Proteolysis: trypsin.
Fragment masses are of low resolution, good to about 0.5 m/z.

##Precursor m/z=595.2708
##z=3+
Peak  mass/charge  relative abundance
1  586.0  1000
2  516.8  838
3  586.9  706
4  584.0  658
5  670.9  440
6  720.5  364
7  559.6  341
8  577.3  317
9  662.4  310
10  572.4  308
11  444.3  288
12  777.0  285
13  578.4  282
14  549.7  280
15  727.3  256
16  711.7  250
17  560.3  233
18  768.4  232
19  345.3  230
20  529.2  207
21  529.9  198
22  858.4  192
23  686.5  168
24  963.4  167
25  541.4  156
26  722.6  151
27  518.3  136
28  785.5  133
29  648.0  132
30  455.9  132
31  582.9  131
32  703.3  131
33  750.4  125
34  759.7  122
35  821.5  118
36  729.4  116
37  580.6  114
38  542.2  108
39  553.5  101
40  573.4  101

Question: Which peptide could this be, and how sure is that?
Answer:
- DVTHNC[+57.0215]PNC[+57.0215]NQVIGR - 99%

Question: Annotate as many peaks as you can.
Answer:
* 670.9 = b11++
* 720.5 = b12++
* 572.4 = y5+
* 444.3 = y4+
* 777.0 = b13++
* 549.7 = b9++
* 727.3 = b6+
* 345.3 = y3+
* 529.2 = y9++
* 686.5 = y6+
* 785.5 = y13++
* 573.4 = y5+ 13C